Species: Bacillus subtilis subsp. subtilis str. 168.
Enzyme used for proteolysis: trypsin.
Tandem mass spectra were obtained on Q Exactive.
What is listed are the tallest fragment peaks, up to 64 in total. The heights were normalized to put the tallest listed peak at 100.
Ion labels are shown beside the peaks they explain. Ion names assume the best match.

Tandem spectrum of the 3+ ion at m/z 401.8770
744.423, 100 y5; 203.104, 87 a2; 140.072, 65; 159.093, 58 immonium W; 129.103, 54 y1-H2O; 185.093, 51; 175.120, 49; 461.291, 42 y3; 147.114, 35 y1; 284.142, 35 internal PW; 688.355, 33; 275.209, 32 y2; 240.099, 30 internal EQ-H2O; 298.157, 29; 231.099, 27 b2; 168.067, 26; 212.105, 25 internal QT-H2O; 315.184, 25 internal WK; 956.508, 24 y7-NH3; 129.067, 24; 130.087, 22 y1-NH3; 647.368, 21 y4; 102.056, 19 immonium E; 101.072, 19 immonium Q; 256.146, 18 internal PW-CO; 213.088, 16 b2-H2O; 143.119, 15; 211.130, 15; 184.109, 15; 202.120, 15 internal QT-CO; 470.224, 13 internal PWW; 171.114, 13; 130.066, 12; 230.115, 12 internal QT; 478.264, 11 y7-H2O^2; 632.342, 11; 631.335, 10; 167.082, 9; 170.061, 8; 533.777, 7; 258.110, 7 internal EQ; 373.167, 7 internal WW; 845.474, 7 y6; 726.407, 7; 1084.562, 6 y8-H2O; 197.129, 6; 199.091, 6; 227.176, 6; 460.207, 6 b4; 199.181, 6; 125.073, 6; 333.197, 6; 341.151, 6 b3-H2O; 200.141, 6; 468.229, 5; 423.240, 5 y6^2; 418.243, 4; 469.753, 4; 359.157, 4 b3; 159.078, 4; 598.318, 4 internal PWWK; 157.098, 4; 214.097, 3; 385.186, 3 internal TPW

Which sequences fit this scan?
TEQTPWWKK 99%

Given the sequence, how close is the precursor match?
Theoretical m/z = 401.8767, thus error = +0.6 ppm.

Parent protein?
Trehalose-6-phosphate hydrolase (treA, P39795), residues 3 to 11.

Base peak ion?
The peak at m/z 744.423 comes from y5, that is, the last 5 residues (PWWKK), charge 1+.